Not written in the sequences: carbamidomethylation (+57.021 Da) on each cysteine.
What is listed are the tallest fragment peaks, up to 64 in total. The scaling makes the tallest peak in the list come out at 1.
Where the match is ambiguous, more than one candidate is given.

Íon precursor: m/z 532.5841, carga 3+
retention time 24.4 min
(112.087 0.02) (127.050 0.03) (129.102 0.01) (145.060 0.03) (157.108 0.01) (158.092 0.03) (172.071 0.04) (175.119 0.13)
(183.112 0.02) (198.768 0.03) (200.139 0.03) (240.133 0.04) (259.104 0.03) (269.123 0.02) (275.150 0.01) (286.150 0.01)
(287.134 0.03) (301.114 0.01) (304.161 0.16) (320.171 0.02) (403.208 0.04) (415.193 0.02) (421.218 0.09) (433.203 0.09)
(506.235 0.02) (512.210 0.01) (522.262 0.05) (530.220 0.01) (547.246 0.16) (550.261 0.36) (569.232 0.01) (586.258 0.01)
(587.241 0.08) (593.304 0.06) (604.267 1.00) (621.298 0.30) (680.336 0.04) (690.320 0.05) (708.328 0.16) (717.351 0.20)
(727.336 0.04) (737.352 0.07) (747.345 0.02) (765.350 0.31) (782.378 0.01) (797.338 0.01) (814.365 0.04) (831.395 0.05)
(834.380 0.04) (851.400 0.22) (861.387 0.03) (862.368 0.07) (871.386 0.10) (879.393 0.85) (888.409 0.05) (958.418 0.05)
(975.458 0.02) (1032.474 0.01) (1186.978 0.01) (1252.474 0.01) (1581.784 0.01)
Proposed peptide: RYTEASGNLGNEER, near certain, 99%
Theoretical neutral mass: 1594.7336 Da
Error: -1.9 ppm
Bonds covered: 12 of 13
Ion assignments: 175.119 (y1) | 304.161 (y2) | 433.203 (y3) | 547.246 (y4) | 604.267 (y5) | 717.351 (y6) | 831.395 (y7) | 888.409 (y8) | 320.171 (b2) | 421.218 (b3) | 550.261 (b4) | 621.298 (b5) | 708.328 (b6) | 765.350 (b7) | 879.393 (b8) | 157.108 (y1-H2O) | 158.092 (y1-NH3) | 286.150 (y2-H2O) | 287.134 (y2-NH3) | 415.193 (y3-H2O) | 530.220 (y4-NH3) | 586.258 (y5-H2O) | 587.241 (y5-NH3) | 814.365 (y7-NH3) | 871.386 (y8-NH3) | 958.418 (y9-NH3) | 403.208 (b3-H2O) | 690.320 (b6-H2O) | 747.345 (b7-H2O) | 861.387 (b8-H2O) | 862.368 (b8-NH3) | 1032.474 (b10-NH3) | 522.262 (a4) | 593.304 (a5) | 680.336 (a6) | 737.352 (a7) | 851.400 (a8) | 127.050 (internal-SG-H2O) | 145.060 (internal-SG) | 172.071 (internal-GN) | 259.104 (internal-SGN) | 301.114 (internal-GNE) | 112.087 (immonium R-NH3)

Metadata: The sample derives from Schistosoma mansoni. Recorded for this sample: material: esophageal fragment of adult worm; time: adult, 45 days after mouse infection. Protein digestion was performed with trypsin. Analysis was carried out on Q Exactive HF.